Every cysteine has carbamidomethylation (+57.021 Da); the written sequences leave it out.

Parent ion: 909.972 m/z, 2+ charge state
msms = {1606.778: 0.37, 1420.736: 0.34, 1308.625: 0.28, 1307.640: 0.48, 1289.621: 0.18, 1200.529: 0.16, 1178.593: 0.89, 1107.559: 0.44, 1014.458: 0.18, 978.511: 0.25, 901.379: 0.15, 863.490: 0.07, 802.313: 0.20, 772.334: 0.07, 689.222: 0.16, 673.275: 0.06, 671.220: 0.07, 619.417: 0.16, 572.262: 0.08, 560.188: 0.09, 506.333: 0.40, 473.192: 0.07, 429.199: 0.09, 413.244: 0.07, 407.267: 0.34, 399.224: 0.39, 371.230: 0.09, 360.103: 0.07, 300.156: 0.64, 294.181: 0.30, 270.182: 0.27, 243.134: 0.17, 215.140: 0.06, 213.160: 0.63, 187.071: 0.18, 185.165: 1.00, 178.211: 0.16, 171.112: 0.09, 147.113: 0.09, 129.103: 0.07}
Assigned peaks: 147.11 -> y(1) +K, 294.18 -> y(2) +F, 407.27 -> y(3) +L, 506.33 -> y(4) +V, 619.42 -> y(5) +I, 863.49 -> y(7) +ED, 978.51 -> y(8) +D, 1107.56 -> y(9) +E, 1178.59 -> y(10) +A, 1307.64 -> y(11) +E, 1420.74 -> y(12) +L, 1606.78 -> y(14) +GE, 213.16 -> b(2) +VI, 270.18 -> b(3) +G, 399.22 -> b(4) +E, 1200.53 -> b(11), 129.10 -> y(1)-H2O, 1289.62 -> y(11)-H2O, 185.17 -> a(2), 371.23 -> a(4), 171.11 -> int. IG, 187.07 -> int. GE, 215.14 -> int. EL-CO, 243.13 -> int. EL, 300.16 -> int. IGE, 360.10 -> int. DED, 429.20 -> int. GELE
Proposed peptide: VIGELEAEDEDIVLFK
Confidence: confident
Elemental formula: C82H131N17O29; Monoisotopic mass: 1817.9299 Da; Share of listed intensity explained: 83%; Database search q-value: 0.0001; Organism: Trichoplusia ni

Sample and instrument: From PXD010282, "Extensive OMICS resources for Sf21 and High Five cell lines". Species in the dataset: Spodoptera frugiperda and Trichoplusia ni. Recorded for this sample: strain: High Five; material: cells; extract: tryptic peptides, high pH reversed-phase prefractionated; method: MaxQuant Andromeda peak list, HCD FTMS. Proteolytic enzyme: trypsin. Processing: isotope clusters collapsed and converted to charge 1; other peaks left as measured.